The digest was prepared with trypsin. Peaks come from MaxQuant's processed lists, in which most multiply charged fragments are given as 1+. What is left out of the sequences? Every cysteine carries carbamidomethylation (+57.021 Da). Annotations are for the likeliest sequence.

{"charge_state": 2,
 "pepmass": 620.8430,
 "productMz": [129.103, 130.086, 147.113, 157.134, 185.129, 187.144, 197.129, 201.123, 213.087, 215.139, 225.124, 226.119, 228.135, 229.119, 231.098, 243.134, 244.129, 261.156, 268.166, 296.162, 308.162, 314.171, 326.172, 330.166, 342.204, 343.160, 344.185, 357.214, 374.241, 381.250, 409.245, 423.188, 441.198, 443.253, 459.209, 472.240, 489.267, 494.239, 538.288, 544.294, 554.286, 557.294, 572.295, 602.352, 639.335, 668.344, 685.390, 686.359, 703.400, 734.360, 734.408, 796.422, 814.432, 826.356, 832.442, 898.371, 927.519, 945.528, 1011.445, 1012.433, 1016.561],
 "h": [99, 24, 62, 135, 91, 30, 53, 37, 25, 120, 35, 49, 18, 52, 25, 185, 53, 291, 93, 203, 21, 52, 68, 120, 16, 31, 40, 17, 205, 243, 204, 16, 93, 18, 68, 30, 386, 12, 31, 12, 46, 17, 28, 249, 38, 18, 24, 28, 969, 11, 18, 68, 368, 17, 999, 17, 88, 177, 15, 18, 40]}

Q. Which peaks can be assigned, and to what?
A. y1 +K at 147.113; y2 +N at 261.156; y3 +L at 374.241; y4 +D at 489.267; y5 +I at 602.352; y6 +T at 703.400; y7 +E at 832.442; y8 +L at 945.528; y9 +A at 1016.561; b2 +(-17.03)-QL at 225.124; b3 +A at 296.162; b4 +L at 409.245; b5 +E at 538.288; b6 +T at 639.335; y1-18 at 129.103; y1-17 at 130.086; y2-17 at 244.129; y3-17 at 357.214; y4-17 at 472.240; y6-18 at 685.390; y7-18 at 814.432; y8-18 at 927.519; b7-18 at 734.408; a2 at 197.129; a3 at 268.166; a4 at 381.250; LA-28 internal at 157.134; LA internal at 185.129; TI-28 internal at 187.144; ID-28 internal at 201.123; ET-18 internal at 213.087; TI internal at 215.139; LN internal at 228.135; ID internal at 229.119; ET internal at 231.098; LE internal at 243.134; ALE internal at 314.171; LET-18 internal at 326.172; TID internal at 330.166; IDL internal at 342.204; DLN internal at 343.160; LET internal at 344.185; TIDL internal at 443.253; ETID internal at 459.209

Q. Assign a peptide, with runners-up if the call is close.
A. (-17.03)-QLALETIDLNK (99%)

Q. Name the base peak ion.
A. m/z 832.442 is labelled y7, which refers to the last 7 residues (ETIDLNK), charge 1+.

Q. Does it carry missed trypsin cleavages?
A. Zero.

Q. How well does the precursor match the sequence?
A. Computed m/z 620.8428, giving +0.3 ppm error.